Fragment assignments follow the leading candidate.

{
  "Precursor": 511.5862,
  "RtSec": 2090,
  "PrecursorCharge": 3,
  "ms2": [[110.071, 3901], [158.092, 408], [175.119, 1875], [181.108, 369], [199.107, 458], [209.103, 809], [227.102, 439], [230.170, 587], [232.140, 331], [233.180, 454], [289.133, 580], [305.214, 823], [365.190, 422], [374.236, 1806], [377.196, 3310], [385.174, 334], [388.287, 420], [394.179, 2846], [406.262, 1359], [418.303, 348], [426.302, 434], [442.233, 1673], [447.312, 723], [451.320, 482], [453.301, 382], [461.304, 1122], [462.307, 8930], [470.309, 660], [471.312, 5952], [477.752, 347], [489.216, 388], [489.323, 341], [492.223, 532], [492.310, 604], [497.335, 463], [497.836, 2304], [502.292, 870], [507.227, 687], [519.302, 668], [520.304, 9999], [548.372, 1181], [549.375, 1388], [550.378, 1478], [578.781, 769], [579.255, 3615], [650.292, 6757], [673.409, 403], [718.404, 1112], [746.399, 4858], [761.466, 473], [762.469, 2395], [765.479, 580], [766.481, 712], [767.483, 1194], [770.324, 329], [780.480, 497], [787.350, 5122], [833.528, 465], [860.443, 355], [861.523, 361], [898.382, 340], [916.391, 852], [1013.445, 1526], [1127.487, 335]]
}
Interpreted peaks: {"H immonium": 110.071, "y1-NH3+": 158.092, "y1+": 175.119, "HA-CO internal": 181.108, "PE-CO internal": 199.107, "HA internal": 209.103, "PE internal": 227.102, "y2-NH3+": 289.133, "whole tag": 305.214, "y3+": 377.196, "y7-H2O++": 385.174, "y7++": 394.179, "b1+": 406.262, "b5++": 442.233, "b6++": 477.752, "y4+": 492.223, "a2+": 492.310, "b2-H2O+": 502.292, "y9++": 507.227, "b2+": 520.304, "b8++": 578.781, "y5+": 579.255, "y6+": 650.292, "a4+": 718.404, "b4+": 746.399, "y7-NH3+": 770.324, "y7+": 787.350, "y8-H2O+": 898.382, "y8+": 916.391, "y9+": 1013.445, "y10+": 1127.487}
Best hit: (tmtpro)-TNPEHASDAMR
How sure: 99%
PTMs: a TMTpro tag on the N-terminus; Calculated mass: 1531.7374 Da; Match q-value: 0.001; Protein: RNA-binding protein 3 (Rbm3, O89086); Protein's organism: Mus musculus

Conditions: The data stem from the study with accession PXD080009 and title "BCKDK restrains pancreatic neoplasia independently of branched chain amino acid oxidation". Taxon: Mus musculus. Conditions of this sample: material: pancreas tissue; extract: phosphopeptide enrichment (Fe-NTA). Cleavage enzyme: trypsin. Instrument = Orbitrap Fusion Lumos; fragmentation = HCD.